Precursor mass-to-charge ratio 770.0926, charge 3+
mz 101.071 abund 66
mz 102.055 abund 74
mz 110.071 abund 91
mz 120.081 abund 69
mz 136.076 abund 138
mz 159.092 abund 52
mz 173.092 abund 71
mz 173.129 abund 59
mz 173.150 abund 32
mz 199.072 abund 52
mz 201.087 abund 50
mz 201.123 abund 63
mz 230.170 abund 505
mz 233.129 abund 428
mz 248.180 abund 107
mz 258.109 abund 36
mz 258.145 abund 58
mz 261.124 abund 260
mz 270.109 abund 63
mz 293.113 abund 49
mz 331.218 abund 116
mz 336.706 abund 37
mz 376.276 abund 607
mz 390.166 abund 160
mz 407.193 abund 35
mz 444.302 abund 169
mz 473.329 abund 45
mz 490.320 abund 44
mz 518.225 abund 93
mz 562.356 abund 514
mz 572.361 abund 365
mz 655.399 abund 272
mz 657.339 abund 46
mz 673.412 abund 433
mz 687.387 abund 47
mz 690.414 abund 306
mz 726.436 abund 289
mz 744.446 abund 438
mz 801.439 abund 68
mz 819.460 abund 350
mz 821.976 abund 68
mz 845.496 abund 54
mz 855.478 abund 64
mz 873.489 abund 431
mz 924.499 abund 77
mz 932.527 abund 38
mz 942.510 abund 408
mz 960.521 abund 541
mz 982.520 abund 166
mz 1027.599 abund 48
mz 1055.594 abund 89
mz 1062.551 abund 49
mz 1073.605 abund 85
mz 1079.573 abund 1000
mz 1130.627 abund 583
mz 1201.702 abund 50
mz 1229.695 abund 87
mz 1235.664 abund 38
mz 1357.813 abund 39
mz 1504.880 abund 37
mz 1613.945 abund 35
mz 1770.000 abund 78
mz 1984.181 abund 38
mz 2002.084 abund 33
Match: [TMT6plex]-TIQTAESLGVPYEQWK[TMT6plex]
Reliability: 99%
Lower-ranked matches: none in contention
Chemical formula: C100[13C]8H168N22[15N]2O31
Calculated monoisotopic mass: 2307.2516 Da
Error: +1.9 ppm
Backbone bonds with an ion: 15 of 15
Protein match: 6-phosphofructo-2-kinase/fructose-2,6-bisphosphatase 2 (PFKFB2, O60825)
Taxon: Homo sapiens
Identified fragments:
mz 101.071 abund 66 Q immonium
mz 102.055 abund 74 E immonium
mz 110.071 abund 91 ?
mz 120.081 abund 69 ?
mz 136.076 abund 138 Y immonium
mz 159.092 abund 52 W immonium
mz 173.092 abund 71 TA internal
mz 173.129 abund 59 SL-CO internal
mz 173.150 abund 32 ?
mz 199.072 abund 52 ?
mz 201.087 abund 50 AE internal
mz 201.123 abund 63 SL internal
mz 230.170 abund 505 tag ion
mz 233.129 abund 428 PY-CO internal
mz 248.180 abund 107 ?
mz 258.109 abund 36 EQ internal
mz 258.145 abund 58 SLG internal
mz 261.124 abund 260 PY internal
mz 270.109 abund 63 ?
mz 293.113 abund 49 YE internal
mz 331.218 abund 116 b1
mz 336.706 abund 37 ?
mz 376.276 abund 607 y1
mz 390.166 abund 160 PYE internal
mz 407.193 abund 35 ?
mz 444.302 abund 169 b2
mz 473.329 abund 45 ?
mz 490.320 abund 44 ?
mz 518.225 abund 93 PYEQ internal
mz 562.356 abund 514 y2
mz 572.361 abund 365 b3
mz 655.399 abund 272 b4-H2O
mz 657.339 abund 46 ?
mz 673.412 abund 433 b4
mz 687.387 abund 47 ?
mz 690.414 abund 306 y3
mz 726.436 abund 289 b5-H2O
mz 744.446 abund 438 b5
mz 801.439 abund 68 y4-H2O
mz 819.460 abund 350 y4
mz 821.976 abund 68 ?
mz 845.496 abund 54 a6
mz 855.478 abund 64 b6-H2O
mz 873.489 abund 431 b6
mz 924.499 abund 77 ?
mz 932.527 abund 38 a7
mz 942.510 abund 408 b7-H2O
mz 960.521 abund 541 b7
mz 982.520 abund 166 y5
mz 1027.599 abund 48 ?
mz 1055.594 abund 89 b8-H2O
mz 1062.551 abund 49 y6-NH3
mz 1073.605 abund 85 b8
mz 1079.573 abund 1000 y6
mz 1130.627 abund 583 b9
mz 1201.702 abund 50 a10
mz 1229.695 abund 87 b10
mz 1235.664 abund 38 y8
mz 1357.813 abund 39 ?
mz 1504.880 abund 37 ?
mz 1613.945 abund 35 ?
mz 1770.000 abund 78 ?
mz 1984.181 abund 38 ?
mz 2002.084 abund 33 ?

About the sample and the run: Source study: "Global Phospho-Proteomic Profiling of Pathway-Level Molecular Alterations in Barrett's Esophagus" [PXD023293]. The origin of the sample is Homo sapiens. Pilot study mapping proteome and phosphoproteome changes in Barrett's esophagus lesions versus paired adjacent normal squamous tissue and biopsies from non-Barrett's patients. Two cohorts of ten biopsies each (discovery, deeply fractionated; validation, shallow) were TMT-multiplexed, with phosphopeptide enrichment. Sample details: material: esophageal biopsy; multiplexed: Barrett's esophagus, paired adjacent normal and non-Barrett's control biopsies. The protein sample was treated with trypsin for digestion. Mass spectrometer: Q Exactive HF-X. The software merged each recognised isotope cluster into one peak at charge 1.